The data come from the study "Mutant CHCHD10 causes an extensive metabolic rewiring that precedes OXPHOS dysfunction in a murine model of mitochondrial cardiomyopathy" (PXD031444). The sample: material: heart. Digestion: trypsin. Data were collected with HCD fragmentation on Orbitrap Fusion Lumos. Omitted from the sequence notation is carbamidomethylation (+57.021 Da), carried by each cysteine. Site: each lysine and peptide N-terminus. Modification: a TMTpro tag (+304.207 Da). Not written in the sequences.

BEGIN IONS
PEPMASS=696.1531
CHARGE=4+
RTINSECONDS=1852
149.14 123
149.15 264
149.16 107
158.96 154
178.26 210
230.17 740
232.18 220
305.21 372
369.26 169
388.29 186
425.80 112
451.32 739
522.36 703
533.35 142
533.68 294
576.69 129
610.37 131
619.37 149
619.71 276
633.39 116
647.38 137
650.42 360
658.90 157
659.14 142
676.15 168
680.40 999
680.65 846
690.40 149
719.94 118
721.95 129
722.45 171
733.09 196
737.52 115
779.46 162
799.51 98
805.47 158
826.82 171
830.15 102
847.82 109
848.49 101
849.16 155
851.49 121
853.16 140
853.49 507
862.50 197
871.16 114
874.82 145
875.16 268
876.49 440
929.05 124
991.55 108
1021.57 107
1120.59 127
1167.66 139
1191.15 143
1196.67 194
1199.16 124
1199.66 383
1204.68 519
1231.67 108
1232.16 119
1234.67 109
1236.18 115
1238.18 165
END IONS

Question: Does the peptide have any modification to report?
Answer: Yes - oxidation on M9.

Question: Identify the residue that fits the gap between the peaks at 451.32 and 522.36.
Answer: The spacing of 71.04 matches alanine (A), whose residue mass is 71.04.

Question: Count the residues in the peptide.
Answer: The peptide is 13 residues long.

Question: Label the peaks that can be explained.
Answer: y1 451.32, y2 522.36, y3 650.42, y4 779.46, b1 737.52, b1^2+ 369.26, b2^2+ 425.80, b6^2+ 799.51, b6^3+ 533.35, b8^3+ 619.37, y3-NH3 633.39, y5-CH4SO 862.50, y6-CH4SO 991.55, y7-CH4SO 1120.59, cleaved tag 305.21, b8^3+ isotope 619.71

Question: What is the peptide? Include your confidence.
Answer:
  KLAEKDEEM(ox)EQAK (near certain)

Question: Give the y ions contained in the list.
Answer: y1, y2, y3 and y4.

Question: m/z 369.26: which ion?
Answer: m/z: 369.26 | Ion: b1^2+ | Description: the first residue (K), charge 2+

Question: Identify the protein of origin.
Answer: Myosin-6 (Myh6, Q02566), residues 1577 to 1589 (other genes whose proteins hold it: 1).

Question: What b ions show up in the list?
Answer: b1, b2, b6 and b8.